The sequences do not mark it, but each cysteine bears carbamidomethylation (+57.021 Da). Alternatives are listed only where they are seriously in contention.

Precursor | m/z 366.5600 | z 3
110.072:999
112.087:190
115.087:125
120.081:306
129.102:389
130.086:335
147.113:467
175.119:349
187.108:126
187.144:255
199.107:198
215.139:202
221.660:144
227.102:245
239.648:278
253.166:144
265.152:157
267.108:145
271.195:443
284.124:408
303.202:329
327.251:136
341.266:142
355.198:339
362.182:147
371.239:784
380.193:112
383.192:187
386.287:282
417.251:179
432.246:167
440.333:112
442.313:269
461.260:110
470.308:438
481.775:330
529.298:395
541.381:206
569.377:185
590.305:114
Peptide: TLRVVPEGVK 99%
Modifications: none
Formula: C49H88N14O14
Monoisotopic mass: 1096.6604 Da
Share of listed intensity explained: 49%
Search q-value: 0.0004
Precursor neutral mass: 1096.658 Da
Order not shown by the fragments: T1-L2, G8-V9
Fragment assignments: y1 147.113, y3 303.202, y4 432.246, y5 529.298, y5++ 265.152, b2 215.139, b3 371.239, b4 470.308, b5 569.377, y1-H2O 129.102, y1-NH3 130.086, a2 187.144, a4 442.313, a5 541.381, int(PEG) 284.124, int(VPEG) 383.192, imm. R-NH3 112.087

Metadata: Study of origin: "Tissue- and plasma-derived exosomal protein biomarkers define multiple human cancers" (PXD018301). The study's record names Homo sapiens and Mus musculus. The study profiles the proteome of exosomes and exomeres from cancer cell lines, tissue explants, plasma and other bodily fluids to find pan-exosome markers and cancer-specific exosomal protein biomarkers. Recorded for this sample: material: exosomes from cell culture supernatant; extract: sequential ultracentrifugation, tryptic digest. Protease used: trypsin. The data were collected using HCD fragmentation.